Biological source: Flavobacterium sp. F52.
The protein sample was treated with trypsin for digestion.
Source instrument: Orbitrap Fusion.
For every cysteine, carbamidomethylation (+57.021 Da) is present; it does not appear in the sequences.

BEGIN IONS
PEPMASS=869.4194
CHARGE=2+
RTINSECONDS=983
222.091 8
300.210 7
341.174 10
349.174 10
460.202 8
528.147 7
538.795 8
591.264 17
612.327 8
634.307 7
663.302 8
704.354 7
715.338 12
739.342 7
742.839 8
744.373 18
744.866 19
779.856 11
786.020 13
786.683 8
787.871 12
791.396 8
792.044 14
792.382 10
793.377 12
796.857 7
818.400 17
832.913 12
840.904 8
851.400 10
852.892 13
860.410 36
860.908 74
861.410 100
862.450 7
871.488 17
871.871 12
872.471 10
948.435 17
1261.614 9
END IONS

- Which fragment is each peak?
  - y3, 349.174
- y4-NH3, 460.202
- y5, 591.264
- b6, 663.302
- y6, 704.354
- y13²⁺, 744.373
- b14-NH3²⁺, 787.871
- b7, 791.396
- y7, 818.400
- precursor-H2O²⁺, 860.410
- precursor-NH3²⁺, 860.908
- precursor-NH3²⁺ iso1, 861.410
- b11, 1261.614

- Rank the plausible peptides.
  YSLNNAKENINQDSK
Confidence: high, 99%

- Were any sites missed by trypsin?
  1, C-terminal to K7.

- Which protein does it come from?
  Lipoprotein carrier protein LolA (NU08_4174, A0A444VT41, Flavobacterium anhuiense), residues 64 to 78 (other genes whose proteins hold it: 1).